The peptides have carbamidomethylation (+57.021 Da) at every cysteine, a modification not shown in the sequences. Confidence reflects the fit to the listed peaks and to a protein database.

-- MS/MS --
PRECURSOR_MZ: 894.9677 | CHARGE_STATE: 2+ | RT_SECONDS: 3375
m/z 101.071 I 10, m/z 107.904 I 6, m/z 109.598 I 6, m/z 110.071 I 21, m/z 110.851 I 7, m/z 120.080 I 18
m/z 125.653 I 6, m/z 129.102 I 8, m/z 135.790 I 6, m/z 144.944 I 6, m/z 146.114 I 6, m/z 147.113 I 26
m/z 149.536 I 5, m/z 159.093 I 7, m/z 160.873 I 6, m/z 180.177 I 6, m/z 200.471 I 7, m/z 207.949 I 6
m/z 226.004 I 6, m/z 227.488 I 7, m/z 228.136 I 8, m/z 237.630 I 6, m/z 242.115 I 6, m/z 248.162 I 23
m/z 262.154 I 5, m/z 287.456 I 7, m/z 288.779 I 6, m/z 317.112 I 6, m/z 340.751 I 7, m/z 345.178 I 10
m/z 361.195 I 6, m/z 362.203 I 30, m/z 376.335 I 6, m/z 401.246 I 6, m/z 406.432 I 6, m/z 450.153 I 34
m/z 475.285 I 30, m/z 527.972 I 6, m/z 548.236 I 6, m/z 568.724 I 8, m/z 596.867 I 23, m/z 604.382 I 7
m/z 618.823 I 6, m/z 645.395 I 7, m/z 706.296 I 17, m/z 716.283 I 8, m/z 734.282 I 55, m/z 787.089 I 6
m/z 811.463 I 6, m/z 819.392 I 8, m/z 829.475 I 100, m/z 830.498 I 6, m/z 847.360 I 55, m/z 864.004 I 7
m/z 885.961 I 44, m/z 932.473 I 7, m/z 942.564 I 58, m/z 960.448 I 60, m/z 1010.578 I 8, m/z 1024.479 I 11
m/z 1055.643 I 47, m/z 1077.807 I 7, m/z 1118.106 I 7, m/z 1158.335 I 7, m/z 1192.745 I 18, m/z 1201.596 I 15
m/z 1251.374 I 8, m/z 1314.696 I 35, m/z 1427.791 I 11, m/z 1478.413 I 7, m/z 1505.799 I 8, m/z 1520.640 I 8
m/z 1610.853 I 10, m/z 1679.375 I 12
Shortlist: {"[Acetyl]-EYDFHLLPSGIINTK": 0.90}
Modified residues: acetylation on the N-terminus | Elemental formula: C83H125N19O25 | Calculated mass: 1787.9094 Da | Error: +6.4 ppm | Organism: Homo sapiens | Observed mass: 1787.921 Da
Peak assignments: 110.071 -> H immonium, 120.080 -> F immonium, 129.102 -> y1-H2O, 147.113 -> y1, 228.136 -> internal IN, 242.115 -> internal PSG, 248.162 -> y2, 317.112 -> b2-H2O, 345.178 -> y3-NH3, 362.203 -> y3, 450.153 -> b3, 475.285 -> y4, 596.867 -> y11²⁺, 645.395 -> y6, 734.282 -> b5, 811.463 -> y8-H2O, 829.475 -> y8, 847.360 -> b6, 885.961 -> prec-H2O²⁺, 942.564 -> y9, 960.448 -> b7, 1055.643 -> y10

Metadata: The origin of the sample is Homo sapiens. Digestion protease: trypsin. Tandem mass spectra were obtained by HCD.